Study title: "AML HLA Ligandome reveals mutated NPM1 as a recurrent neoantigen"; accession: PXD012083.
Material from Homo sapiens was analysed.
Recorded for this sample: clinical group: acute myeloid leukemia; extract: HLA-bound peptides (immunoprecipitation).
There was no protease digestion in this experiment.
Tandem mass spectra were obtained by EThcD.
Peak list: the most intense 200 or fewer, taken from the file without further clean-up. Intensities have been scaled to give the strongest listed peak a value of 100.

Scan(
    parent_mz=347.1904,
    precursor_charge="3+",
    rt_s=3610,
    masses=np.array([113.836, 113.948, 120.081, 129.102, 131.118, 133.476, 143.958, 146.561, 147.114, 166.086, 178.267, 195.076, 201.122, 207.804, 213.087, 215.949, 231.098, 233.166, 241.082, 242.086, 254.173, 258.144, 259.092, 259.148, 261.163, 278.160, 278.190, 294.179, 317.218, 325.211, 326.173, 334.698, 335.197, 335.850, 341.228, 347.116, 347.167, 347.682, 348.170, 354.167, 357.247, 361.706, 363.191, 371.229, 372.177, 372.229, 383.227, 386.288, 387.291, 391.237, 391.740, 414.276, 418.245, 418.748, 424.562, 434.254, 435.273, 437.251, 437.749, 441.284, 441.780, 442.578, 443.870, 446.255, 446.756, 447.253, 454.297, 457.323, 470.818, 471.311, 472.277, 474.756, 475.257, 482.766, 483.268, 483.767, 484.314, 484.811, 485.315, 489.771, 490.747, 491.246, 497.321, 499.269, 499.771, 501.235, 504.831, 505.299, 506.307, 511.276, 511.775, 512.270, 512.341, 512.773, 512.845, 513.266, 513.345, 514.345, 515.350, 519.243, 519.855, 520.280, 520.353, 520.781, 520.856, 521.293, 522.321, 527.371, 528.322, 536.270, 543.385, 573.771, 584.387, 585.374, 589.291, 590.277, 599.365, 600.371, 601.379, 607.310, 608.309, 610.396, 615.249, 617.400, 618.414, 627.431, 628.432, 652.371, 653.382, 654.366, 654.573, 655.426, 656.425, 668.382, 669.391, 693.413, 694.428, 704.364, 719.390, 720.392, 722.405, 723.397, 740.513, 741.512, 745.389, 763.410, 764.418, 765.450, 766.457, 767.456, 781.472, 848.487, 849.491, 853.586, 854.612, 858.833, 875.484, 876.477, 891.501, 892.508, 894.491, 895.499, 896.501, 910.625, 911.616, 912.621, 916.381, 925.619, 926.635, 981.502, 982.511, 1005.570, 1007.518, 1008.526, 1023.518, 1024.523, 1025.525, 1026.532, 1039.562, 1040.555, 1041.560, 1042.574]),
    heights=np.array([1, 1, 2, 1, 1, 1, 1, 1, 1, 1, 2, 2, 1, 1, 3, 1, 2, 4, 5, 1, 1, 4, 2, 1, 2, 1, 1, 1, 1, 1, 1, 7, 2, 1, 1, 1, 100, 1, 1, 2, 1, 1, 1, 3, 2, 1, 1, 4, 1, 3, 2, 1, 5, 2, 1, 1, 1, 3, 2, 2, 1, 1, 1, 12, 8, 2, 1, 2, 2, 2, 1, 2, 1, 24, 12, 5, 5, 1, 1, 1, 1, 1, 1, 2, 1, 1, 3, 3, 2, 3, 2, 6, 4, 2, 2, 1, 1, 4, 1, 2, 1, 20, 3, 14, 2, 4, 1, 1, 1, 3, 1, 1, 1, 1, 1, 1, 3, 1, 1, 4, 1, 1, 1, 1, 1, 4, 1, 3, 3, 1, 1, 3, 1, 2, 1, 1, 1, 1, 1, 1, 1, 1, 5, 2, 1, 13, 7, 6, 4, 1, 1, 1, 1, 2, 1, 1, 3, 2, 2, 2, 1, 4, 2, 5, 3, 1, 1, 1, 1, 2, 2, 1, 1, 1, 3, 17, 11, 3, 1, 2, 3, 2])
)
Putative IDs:
1) EELFARKF (confidence 99%)
Monoisotopic mass: 1038.5498 Da; Explained intensity: 28%; Bond coverage: 7 of 7; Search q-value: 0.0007; Protein's organism: Homo sapiens
Fragment assignments: {"166.086": "y(1)", "294.179": "y(2)", "261.163": "y(4) 2+", "668.382": "y(5)", "334.698": "y(5) 2+", "781.472": "y(6)", "391.237": "y(6) 2+", "278.160": "z(2)", "434.254": "z(3)", "652.371": "z(5)", "765.450": "z(6)", "383.227": "z(6) 2+", "894.491": "z(7)", "259.092": "b(2)", "372.177": "b(3)", "590.277": "b(5)", "536.270": "c(4)", "607.310": "c(5)", "763.410": "c(6)", "891.501": "c(7)", "446.255": "c(7) 2+", "892.508": "y(7)-H2O", "435.273": "z(3)+H", "506.307": "z(4)+H", "766.457": "z(6)+H", "895.499": "z(7)+H", "241.082": "b(2)-H2O", "354.167": "b(3)-H2O", "231.098": "a(2)", "520.280": "p 2+", "120.081": "imm F", "242.086": "b(2)-H2O iso1", "335.197": "y(5) 2+ iso1", "391.740": "y(6) 2+ iso1", "446.756": "c(7) 2+ iso1", "520.781": "p 2+ iso1", "608.309": "c(5) iso1", "669.391": "y(5) iso1", "764.418": "c(6) iso1", "767.456": "z(6)+H iso1", "896.501": "z(7)+H iso1"}